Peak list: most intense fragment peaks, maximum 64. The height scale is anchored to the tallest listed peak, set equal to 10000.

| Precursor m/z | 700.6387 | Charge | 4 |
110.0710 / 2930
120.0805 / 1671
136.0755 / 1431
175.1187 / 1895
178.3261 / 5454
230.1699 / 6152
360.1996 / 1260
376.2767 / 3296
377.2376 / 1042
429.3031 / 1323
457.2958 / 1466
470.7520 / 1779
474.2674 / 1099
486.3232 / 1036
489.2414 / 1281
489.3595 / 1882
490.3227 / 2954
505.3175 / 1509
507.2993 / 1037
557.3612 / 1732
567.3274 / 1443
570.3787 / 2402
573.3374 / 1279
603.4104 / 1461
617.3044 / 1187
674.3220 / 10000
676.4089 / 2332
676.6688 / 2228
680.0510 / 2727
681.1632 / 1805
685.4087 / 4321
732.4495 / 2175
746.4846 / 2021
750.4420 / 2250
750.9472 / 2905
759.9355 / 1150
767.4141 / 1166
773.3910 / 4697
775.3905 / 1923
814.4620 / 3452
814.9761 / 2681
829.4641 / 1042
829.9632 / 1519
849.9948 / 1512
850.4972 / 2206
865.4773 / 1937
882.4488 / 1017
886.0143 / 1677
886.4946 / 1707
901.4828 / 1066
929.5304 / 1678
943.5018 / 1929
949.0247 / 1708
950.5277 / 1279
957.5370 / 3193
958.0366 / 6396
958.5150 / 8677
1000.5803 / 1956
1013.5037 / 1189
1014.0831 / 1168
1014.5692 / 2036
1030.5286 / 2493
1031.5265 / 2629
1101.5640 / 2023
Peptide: [TMT6plex]-GLGLDESGLAK[TMT6plex]QAASGLVGQENAR (very strong)
Elemental formula: C113[13C]8H205N33[15N]2O40; Monoisotopic mass: 2798.5292 Da; Cleavages seen: 17 of 23; Organism: Homo sapiens; Neutral mass: 2798.526 Da
Peak assignments: 175.1187: y1; 230.1699: cleaved tag; 360.1996: y3; 429.3031: a3; 457.2958: b3; 486.3232: int(K[TMT6plex]Q); 489.2414: y4; 557.3612: int(AK[TMT6plex]Q); 570.3787: b4; 617.3044: y5; 674.3220: y6; 685.4087: b5; 750.4420: b11 2+; 750.9472: b11 2+ isotope; 773.3910: y7; 829.4641: y14 2+; 829.9632: y14 2+ isotope; 849.9948: b13 2+; 850.4972: b13 2+ isotope; 901.4828: b7; 943.5018: y9; 949.0247: b16-NH3 2+; 957.5370: b16 2+; 958.0366: b16 2+ isotope; 958.5150: b8; 1013.5037: y10-NH3; 1014.0831: b17 2+; 1030.5286: y10; 1031.5265: y10 isotope; 1101.5640: y11

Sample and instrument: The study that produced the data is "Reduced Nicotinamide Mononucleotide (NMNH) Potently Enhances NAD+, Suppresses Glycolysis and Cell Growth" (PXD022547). The sample derives from Homo sapiens. The digesting enzyme was trypsin. Instrument used: Orbitrap Fusion Lumos. Fragmentation used: HCD.